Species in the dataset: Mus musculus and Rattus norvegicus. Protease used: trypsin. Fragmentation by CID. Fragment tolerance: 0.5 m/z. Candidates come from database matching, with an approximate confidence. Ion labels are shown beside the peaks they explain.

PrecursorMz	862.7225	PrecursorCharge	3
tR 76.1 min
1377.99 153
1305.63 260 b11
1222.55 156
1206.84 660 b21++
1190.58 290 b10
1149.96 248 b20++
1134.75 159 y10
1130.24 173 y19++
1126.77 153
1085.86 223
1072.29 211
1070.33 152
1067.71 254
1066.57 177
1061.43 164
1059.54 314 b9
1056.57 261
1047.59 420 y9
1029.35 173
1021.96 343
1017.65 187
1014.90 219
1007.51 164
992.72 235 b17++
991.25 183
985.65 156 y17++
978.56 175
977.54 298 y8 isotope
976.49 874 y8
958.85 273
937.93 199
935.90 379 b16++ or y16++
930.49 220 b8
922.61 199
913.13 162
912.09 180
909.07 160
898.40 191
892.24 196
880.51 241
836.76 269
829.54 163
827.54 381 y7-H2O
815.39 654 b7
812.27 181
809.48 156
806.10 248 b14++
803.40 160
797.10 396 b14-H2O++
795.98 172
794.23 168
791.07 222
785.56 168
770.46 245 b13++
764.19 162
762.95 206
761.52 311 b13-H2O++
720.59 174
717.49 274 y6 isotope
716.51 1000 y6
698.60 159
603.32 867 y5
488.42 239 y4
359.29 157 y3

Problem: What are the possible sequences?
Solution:
1. DVLDC(+71.04)VVDEMDFSAMELDEALR - highly likely

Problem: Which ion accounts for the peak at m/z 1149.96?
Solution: m/z 1149.96 is due to b20++, that is, the first 20 residues (DVLDCVVDEMDFSAMELDEA), charge 2+.